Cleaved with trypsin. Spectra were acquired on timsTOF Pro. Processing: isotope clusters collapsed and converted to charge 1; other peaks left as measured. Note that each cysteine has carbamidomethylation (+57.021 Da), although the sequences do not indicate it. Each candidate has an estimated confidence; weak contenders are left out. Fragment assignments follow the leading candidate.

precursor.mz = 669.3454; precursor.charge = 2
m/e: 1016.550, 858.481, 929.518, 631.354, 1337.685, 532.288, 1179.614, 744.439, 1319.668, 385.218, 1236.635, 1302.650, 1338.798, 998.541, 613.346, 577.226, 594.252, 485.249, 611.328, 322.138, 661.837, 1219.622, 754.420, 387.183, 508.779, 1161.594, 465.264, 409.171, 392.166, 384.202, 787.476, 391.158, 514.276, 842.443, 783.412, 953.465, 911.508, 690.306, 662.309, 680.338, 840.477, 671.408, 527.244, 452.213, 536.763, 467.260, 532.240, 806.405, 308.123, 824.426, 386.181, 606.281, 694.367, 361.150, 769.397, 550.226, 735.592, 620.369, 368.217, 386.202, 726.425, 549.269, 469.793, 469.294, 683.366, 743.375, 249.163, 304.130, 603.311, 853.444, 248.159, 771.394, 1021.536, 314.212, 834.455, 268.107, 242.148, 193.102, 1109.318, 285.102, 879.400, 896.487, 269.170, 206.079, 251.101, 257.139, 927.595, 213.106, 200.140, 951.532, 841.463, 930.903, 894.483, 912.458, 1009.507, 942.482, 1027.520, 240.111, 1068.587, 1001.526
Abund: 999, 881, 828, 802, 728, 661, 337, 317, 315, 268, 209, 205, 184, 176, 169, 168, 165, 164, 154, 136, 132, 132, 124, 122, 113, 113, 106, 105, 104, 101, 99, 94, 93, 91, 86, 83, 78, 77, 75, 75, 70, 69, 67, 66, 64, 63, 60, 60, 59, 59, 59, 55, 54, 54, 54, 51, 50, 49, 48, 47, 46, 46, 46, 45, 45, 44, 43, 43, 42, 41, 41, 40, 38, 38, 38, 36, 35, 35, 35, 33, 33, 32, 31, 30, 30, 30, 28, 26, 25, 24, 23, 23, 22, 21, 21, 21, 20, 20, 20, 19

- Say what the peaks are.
  y2 +TK at 248.159, y3 +H at 385.218, y4 +F at 532.288, y5 +V at 631.354, y6 +I at 744.439, y7 +N at 858.481, y8 +A at 929.518, y8(2+) at 465.264, y9 +S at 1016.550, y9(2+) at 508.779, y10 +Y at 1179.614, y11 +G at 1236.635, b3 +TGY at 322.138, b4 +S at 409.171, b6 +AN at 594.252, b8 +IV at 806.405, b9 +F at 953.465, y4-H2O at 514.276, y5-H2O at 613.346, y6-H2O at 726.425, y7-H2O at 840.477, y7-NH3 at 841.463, y8-H2O at 911.508, y9-H2O at 998.541, y10-H2O at 1161.594, b3-H2O at 304.130, b4-H2O at 391.158, b6-NH3 at 577.226, b7-NH3 at 690.306, b10-H2O(2+) at 536.763, precursor at 1337.685, int YS at 251.101, int GYS at 308.123, int VFH at 384.202, int FHT at 386.181, int SANI at 386.202, int VFHT at 485.249

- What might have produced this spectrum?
  TGYSANIVFHTK (confidence 0.99)

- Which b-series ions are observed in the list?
  b3, b4, b6, b8 and b9.